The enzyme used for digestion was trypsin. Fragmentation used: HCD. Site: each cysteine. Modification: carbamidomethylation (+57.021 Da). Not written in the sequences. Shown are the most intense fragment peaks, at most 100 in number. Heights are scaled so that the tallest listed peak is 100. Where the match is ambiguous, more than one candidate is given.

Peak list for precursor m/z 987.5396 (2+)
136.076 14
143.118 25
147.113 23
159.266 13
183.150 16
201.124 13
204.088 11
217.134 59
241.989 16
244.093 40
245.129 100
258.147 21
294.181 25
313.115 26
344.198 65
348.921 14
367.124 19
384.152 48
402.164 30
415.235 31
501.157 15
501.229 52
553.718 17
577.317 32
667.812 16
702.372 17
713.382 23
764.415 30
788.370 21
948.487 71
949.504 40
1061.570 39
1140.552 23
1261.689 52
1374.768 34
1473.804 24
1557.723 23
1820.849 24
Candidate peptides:
  DQSAVVLSLLGQLGNNAFK (99%)
Mods: none
Formula: C87H144N24O28
Mass error: +3.3 ppm
Intensity explained: 42%
Bonds covered: 9 of 18
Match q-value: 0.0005
Neutral mass: 1973.065 Da
Residues the ladder does not order: D1-Q2, S3-A4, S8-L9, G11-A17
Identified fragments: 147.11 -> y1 | 244.09 -> b2 | 258.15 -> int(SAV) | 294.18 -> y2 | 313.12 -> b3-H2O | 384.15 -> b4-H2O | 402.16 -> b4 | 501.23 -> b5 | 713.38 -> b7 | 948.49 -> y9 | 1061.57 -> y10 | 1261.69 -> y12 | 1374.77 -> y13